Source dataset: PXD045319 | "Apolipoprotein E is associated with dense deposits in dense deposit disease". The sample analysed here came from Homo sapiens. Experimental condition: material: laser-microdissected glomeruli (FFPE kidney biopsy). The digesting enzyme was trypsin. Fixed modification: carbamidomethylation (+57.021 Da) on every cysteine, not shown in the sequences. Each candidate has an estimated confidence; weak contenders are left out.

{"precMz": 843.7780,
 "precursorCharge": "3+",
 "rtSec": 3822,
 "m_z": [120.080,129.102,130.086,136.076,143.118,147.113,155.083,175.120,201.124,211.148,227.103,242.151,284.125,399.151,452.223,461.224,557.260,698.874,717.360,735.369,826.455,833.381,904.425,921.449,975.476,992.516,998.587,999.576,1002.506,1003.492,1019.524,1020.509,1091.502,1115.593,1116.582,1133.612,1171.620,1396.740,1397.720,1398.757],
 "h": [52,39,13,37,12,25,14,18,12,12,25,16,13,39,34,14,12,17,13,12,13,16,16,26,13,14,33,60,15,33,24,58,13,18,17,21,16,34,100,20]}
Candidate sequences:
* QAAVDHIN(deam)AVIPEGDPENTLLALK (confidence 0.85)
Modified residues: deamidation on N8
Precursor neutral mass: 2528.312 Da
Explained peaks:
129.10	y1-H2O
130.09	y1-NH3
147.11	y1
227.10	int(PE)
242.15	int(AAV)
284.13	int(PEG)
399.15	int(PEGD)
452.22	b9-H2O++
461.22	b9++
698.87	y13++
717.36	b7-H2O
735.37	b7
833.38	b8-NH3
904.43	b9-NH3
921.45	b9
992.52	a10
998.59	y9
1002.51	b10-H2O
1003.49	b10-NH3
1020.51	b10
1115.59	b11-H2O
1116.58	b11-NH3
1133.61	b11
1396.74	y13